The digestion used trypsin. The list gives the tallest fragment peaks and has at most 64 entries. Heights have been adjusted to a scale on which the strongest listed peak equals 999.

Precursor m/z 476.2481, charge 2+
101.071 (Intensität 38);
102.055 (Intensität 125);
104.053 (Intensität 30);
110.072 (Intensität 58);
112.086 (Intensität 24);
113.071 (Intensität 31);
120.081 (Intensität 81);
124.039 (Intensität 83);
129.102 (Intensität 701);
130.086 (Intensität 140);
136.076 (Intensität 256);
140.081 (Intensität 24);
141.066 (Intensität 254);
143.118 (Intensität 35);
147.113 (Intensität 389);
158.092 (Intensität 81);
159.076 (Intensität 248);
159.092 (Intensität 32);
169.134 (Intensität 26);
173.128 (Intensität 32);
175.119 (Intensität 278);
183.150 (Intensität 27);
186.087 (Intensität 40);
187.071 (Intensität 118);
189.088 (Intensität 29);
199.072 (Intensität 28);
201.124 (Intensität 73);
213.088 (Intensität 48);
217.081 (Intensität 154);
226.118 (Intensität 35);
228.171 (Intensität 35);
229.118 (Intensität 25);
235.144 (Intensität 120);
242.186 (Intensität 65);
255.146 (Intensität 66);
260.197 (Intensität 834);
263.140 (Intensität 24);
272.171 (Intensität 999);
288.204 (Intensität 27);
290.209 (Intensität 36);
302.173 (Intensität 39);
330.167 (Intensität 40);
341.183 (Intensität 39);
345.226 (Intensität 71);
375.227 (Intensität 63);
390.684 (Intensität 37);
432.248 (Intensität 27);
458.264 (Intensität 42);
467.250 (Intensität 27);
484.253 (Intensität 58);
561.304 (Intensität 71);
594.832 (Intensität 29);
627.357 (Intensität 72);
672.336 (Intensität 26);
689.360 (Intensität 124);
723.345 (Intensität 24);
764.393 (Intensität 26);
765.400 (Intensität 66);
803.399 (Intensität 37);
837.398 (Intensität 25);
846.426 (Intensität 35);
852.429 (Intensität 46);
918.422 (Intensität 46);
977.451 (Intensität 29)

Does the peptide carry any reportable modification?
None to report.

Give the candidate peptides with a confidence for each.
VYQTDGLR 98%

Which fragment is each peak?
175.12 y1
288.20 y2
345.23 y3
561.30 y5
689.36 y6
852.43 y7
263.14 b2
158.09 y1-NH3
672.34 y6-NH3
235.14 a2
467.25 precursor-H2O^2
101.07 immonium Q
112.09 immonium R-NH3
136.08 immonium Y

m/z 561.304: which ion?
Peak m/z 561.304 -> y5: the last 5 residues (TDGLR), charge 1+.

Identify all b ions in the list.
b2.

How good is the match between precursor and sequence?
The calculated m/z is 476.2483, so the error is -0.5 ppm.